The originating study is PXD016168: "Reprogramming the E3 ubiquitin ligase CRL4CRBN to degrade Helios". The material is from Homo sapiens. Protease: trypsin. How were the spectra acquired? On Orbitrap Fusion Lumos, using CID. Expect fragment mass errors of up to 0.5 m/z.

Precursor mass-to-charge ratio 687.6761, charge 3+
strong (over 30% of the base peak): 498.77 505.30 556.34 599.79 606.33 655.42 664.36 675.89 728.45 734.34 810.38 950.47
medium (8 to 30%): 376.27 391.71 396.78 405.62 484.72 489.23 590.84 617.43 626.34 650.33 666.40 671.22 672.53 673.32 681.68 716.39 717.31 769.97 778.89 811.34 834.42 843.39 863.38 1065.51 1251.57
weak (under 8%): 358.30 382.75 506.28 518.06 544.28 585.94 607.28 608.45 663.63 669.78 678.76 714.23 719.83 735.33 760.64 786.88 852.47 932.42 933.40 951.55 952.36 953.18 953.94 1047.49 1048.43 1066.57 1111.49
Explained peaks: 556.34 [b7^2], 728.45 [b10^2], 664.36 [b9^2], 606.33 [y3], 810.38 [b5], 734.34 [y4], 505.30 [y2], 950.47 [y6], 498.77 [b6^2], 599.79 [b8^2], 1065.51 [y7], 405.62 [b5^2], 769.97 [b11-18^2], 376.27 [y1], 673.32 [b4], 778.89 [b11^2], 681.68 [precursor-18^3], 590.84 [b8-18^2], 863.38 [y5], 843.39 [b12^2 or y12-18^2], 489.23 [b2], 626.34 [y8^2], 717.31 [y4-17], 716.39 [y4-18], 617.43 [y8-18^2], 834.42 [b12-18^2], 811.34 [b5 M+1], 1251.57 [y8], 1047.49 [y7-18], 786.88 [y11^2], 735.33 [y4 M+1], 932.42 [y6-18], 607.28 [y3 M+1], 951.55 [y6 M+1], 1066.57 [y7 M+1], 506.28 [y2 M+1], 1111.49 [b7], 852.47 [y12^2]
Putative peptide: [+229.1629]-QMPSHWDSEQTEK[+229.1629] (prob. 99%)
Chemical formula: C83[13C]8H139N21[15N]2O29S
Theoretical neutral mass: 2060.0039 Da
Precursor error: +1.3 ppm
Share of listed intensity explained: 77%
Bond coverage: 11 of 12
Species: Homo sapiens
Residues whose order the peaks leave open: P3-S4